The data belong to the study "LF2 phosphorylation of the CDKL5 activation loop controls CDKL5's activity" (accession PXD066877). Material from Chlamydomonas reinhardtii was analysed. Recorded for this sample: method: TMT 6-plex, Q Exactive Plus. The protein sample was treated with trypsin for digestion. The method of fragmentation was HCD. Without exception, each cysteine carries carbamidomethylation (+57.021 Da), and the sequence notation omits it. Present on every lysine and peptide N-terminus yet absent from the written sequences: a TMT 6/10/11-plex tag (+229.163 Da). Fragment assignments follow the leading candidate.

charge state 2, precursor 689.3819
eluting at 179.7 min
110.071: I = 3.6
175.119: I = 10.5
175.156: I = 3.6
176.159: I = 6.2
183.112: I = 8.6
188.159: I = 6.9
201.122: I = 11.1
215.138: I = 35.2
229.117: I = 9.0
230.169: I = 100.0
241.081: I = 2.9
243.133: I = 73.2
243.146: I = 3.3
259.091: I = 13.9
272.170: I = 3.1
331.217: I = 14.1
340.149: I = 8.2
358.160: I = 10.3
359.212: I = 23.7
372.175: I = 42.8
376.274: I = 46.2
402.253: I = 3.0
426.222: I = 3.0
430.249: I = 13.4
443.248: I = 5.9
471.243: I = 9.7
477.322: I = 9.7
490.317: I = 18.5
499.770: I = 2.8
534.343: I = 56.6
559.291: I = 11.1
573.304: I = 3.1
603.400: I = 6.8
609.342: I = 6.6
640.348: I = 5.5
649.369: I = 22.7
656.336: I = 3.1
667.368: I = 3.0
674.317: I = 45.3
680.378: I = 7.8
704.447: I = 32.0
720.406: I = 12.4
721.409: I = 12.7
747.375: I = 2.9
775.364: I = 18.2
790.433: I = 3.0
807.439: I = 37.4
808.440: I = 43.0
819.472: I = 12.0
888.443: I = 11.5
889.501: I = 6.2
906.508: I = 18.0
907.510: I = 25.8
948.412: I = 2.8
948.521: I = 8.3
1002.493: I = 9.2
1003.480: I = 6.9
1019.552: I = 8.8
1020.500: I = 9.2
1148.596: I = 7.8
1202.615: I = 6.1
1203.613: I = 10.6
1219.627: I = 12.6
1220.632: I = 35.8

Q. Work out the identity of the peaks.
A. 376.274 (y1), 490.317 (y2), 603.400 (y3), 704.447 (y4), 819.472 (y5), 948.521 (y6), 1019.552 (y7), 359.212 (b1), 430.249 (b2), 559.291 (b3), 674.317 (b4), 775.364 (b5), 888.443 (b6), 1002.493 (b7), 331.217 (a1), 402.253 (a2), 747.375 (a5), 680.378 (p-H2O++), 230.169 (cleaved tag)

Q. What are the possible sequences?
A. EAEDTLNK
Confidence in the match: 99%
Close rivals: none found

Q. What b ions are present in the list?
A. b1, b2, b3, b4, b5, b6 and b7.

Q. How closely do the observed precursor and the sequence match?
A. Using the theoretical m/z of 689.3849, one obtains an error of -4.4 ppm.

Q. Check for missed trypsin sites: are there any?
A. Count: 0.